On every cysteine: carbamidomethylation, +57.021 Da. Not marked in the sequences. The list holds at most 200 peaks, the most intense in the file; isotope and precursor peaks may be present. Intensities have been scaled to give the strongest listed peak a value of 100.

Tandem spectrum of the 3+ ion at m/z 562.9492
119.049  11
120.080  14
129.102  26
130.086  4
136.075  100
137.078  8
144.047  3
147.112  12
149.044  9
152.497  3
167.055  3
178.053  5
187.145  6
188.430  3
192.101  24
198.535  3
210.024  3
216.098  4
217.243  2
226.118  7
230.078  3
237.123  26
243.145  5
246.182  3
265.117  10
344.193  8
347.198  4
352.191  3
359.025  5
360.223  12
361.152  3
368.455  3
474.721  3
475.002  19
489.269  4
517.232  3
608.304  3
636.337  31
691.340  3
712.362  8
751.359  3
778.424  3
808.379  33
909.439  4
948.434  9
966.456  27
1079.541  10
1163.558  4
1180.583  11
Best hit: YTNKTLGTGDFENVK
Match confidence: 99%
Modified residues: none
Calculated mass: 1685.8261 Da
Precursor mass error: -0.2 ppm
Intensity explained: 75%
Organism: Flavobacterium johnsoniae
Observed mass: 1685.826 Da
Residues the ladder does not order: Y1-T2, N3-K4
Marked peaks: imm(Y) (136.075) | y7 (808.379) | y5 (636.337) | y9 (966.456) | y1-H2O (129.102) | a2 (237.123) | imm(F) (120.080) | y1 (147.112) | y3 (360.223) | y11 (1180.583) | b2 (265.117) | y10 (1079.541) | y9-H2O (948.434) | TNK internal (344.193) | imm(Y) iso1 (137.078) | NK internal (243.145) | TN internal (216.098) | y11-NH3 (1163.558) | y1-NH3 (130.086) | y4 (489.269) | y8 (909.439) | b5 (608.304) | y9-H2O²⁺ (474.721) | b7 (778.424) | y6 (751.359) | b3-H2O (361.152) | b6-H2O²⁺ (352.191) | y2 (246.182)

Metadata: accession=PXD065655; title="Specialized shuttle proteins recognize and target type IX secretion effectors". The sample was sourced from Flavobacterium johnsoniae. Sample details: strain: CJ1827 (streptomycin-resistant derivative of ATCC 17061); material: cell lysate; medium: Casitone Yeast Extract (CYE); extract: anti-GFP co-immunoprecipitation after DSSO cross-linking. Proteins were proteolysed with trypsin. Spectrometer: Q Exactive Plus. Where isotope peaks gave a fragment's charge, it was converted to its singly charged m/z.